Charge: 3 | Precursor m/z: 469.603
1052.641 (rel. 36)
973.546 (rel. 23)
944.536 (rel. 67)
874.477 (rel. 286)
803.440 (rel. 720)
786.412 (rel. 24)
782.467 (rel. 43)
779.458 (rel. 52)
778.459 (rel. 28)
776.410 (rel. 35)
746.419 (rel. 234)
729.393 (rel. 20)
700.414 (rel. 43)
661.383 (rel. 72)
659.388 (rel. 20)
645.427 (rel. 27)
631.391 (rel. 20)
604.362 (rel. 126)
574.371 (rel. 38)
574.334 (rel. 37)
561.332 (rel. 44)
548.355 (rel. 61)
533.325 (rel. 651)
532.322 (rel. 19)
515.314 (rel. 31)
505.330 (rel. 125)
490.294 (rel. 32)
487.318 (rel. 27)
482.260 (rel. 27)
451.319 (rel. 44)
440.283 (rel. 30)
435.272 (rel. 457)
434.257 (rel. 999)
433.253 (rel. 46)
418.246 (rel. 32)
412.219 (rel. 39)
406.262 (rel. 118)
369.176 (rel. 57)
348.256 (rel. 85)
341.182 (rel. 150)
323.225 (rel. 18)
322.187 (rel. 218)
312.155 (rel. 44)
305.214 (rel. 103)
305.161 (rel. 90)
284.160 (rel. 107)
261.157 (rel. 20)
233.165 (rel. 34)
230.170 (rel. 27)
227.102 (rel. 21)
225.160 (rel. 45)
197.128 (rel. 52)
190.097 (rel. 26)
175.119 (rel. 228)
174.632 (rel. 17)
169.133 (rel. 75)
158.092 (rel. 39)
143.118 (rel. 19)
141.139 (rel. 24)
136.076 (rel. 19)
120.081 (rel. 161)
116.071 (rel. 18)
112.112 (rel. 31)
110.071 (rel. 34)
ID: (tmtpro)-EVAGDT(-h2o)IIFR
Posterior probability: 90%
Runners-up: none
Elemental formula: C58[13C]7H104N14[15N]2O18
Bond coverage: 9 of 9
Organism: Rattus norvegicus
Measured neutral mass: 1405.787 Da
Order not shown by the fragments: none
Fragment assignments:
175.119,y1
322.187,y2
435.272,y3
548.355,y4
631.391,y5
746.419,y6
803.440,y7
874.477,y8
973.546,y9
434.257,b1
533.325,b2
604.362,b3
661.383,b4
776.410,b5
158.092,y1-NH3
305.161,y2-NH3
418.246,y3-NH3
729.393,y6-NH3
786.412,y7-NH3
515.314,b2-H2O
406.262,a1
505.330,a2
169.133,internal T(-h2o)I-CO
197.128,internal T(-h2o)I
233.165,internal IF-CO
261.157,internal IF
312.155,internal DT(-h2o)I
369.176,internal GDT(-h2o)I
120.081,immonium F
305.214,whole tag

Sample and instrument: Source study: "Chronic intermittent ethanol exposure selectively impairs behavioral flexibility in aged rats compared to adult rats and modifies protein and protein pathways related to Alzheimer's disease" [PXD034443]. Organism: Rattus norvegicus. Conditions of this sample: material: hippocampus; time: aged (70 weeks old at start); tmt mix: ethanol gavage and water gavage rats; fraction: 21. Proteolytic enzyme: trypsin. Data acquired on Q Exactive HF.